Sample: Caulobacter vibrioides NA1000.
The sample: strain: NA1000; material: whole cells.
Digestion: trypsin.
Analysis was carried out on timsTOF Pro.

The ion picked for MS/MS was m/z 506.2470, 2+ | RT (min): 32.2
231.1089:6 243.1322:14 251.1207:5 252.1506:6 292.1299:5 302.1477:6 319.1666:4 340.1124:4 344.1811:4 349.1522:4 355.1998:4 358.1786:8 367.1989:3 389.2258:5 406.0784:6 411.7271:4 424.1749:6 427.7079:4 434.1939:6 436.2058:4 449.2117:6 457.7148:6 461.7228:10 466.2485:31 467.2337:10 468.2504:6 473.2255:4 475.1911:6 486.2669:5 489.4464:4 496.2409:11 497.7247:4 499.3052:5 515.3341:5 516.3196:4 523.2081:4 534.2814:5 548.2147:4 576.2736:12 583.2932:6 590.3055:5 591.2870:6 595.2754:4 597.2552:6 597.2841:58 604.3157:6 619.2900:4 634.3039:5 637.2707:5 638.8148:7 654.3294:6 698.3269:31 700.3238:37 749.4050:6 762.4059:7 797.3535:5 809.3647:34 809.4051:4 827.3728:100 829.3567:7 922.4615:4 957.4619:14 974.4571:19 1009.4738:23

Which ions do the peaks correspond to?
319.1666 is y3 | 466.2485 is y4 | 597.2841 is y5 | 698.3269 is y6 | 827.3728 is y7 | 302.1477 is y3-17 | 449.2117 is y4-17 | 809.3647 is y7-18 | 922.4615 is y8-18 | 461.7228 is y8-18^2 | 243.1322 is internal LE | 292.1299 is internal FGS | 344.1811 is internal LET

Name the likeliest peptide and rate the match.
#1 ALETMFGSR | confident, 99%

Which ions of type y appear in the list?
y3, y4, y5, y6 and y7.

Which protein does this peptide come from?
Cation/multidrug efflux pump, AcrB family (acrB3, A0A0H3C7I8), residues 736 to 744.